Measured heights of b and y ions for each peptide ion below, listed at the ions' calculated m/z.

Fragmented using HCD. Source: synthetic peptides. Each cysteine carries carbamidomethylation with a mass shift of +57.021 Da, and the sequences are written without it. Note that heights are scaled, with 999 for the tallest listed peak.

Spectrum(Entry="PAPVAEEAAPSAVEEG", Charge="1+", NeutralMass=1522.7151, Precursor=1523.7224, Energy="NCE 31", ms2=[(169.10, 170, "b2"), (266.15, 183, "b3"), (365.22, 405, "b4"), (436.26, 373, "b5"), (565.30, 459, "b6"), (688.31, 695, "y7"), (694.34, 520, "b7"), (759.35, 216, "y8"), (765.38, 999, "b8"), (836.41, 827, "b9"), (1190.61, 170, "b13")])

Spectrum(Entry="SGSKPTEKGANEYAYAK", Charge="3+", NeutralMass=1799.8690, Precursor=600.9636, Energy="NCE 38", ms2=[(145.06, 409, "b2"), (147.11, 999, "y1"), (218.15, 904, "y2"), (232.09, 132, "b3"), (360.19, 97, "b4"), (381.21, 656, "y3"), (408.22, 56, "b8(2+)"), (452.25, 538, "y4"), (457.24, 173, "b5"), (472.25, 124, "b10(2+)"), (557.78, 237, "y10(2+)"), (558.29, 200, "b6"), (593.79, 181, "b12(2+)"), (615.31, 446, "y5"), (622.30, 100, "y11(2+)"), (672.83, 229, "y12(2+)"), (675.32, 164, "b13(2+)"), (687.33, 305, "b7"), (710.84, 160, "b14(2+)"), (721.35, 721, "y13(2+)"), (744.36, 234, "y6"), (792.37, 81, "b15(2+)"), (815.43, 84, "b8"), (858.40, 317, "y7"), (929.44, 206, "y8"), (943.48, 120, "b10"), (986.46, 712, "y9"), (1114.55, 213, "y10"), (1243.60, 80, "y11")])

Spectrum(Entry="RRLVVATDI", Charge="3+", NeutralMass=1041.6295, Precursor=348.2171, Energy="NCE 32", ms2=[(132.10, 856, "y1"), (157.11, 114, "b2(2+)"), (213.65, 132, "b3(2+)"), (263.18, 501, "b4(2+)"), (312.72, 647, "b5(2+)"), (348.24, 521, "b6(2+)"), (398.76, 224, "b7(2+)"), (456.27, 999, "b8(2+)"), (525.36, 128, "b4"), (624.43, 165, "b5"), (695.47, 216, "b6")])